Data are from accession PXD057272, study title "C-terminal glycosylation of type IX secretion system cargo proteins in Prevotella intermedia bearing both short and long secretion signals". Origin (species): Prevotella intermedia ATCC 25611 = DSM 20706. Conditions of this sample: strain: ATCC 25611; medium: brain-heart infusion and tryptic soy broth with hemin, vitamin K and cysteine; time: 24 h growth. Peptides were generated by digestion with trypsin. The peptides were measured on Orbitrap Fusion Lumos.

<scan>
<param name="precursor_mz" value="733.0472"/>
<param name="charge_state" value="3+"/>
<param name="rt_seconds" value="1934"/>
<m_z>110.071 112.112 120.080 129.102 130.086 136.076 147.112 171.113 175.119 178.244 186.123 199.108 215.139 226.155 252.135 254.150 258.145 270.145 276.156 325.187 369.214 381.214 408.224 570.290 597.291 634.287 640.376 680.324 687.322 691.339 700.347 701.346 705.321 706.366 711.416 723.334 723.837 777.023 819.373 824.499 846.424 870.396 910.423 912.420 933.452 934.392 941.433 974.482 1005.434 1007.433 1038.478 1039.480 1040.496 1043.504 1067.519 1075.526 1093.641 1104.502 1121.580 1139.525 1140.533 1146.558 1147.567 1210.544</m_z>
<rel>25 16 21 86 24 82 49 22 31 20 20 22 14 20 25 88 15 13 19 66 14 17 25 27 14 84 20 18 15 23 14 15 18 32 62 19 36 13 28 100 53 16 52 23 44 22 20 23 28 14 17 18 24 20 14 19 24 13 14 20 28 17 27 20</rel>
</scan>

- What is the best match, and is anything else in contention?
    KAAAQGIAIPTAVADNAPM[+15.9949]NEK	99%

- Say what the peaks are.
  147.112	y1
276.156	y2
634.287	y5
705.321	y6
819.373	y7
934.392	y8
1005.434	y9
1104.502	y10
687.322	y13++
640.376	b7
711.416	b8
824.499	b9
1093.641	b12
129.102	y1-H2O
130.086	y1-NH3
258.145	y2-H2O
570.290	y5-CH4SO
870.396	y8-CH4SO
941.433	y9-CH4SO
1040.496	y10-CH4SO
254.150	b3-NH3
325.187	b4-NH3
252.135	int(PTA-H2O)
270.145	int(PTA)
369.214	int(PTAV)

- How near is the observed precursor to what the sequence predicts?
  Calculated m/z: 733.0476; error: -0.5 ppm.

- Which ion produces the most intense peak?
  The ion observed at m/z 824.499 is b9. It represents the first 9 residues (KAAAQGIAI), charge 1+.

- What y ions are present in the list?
  y1, y2, y5, y6, y7, y8, y9, y10 and y13.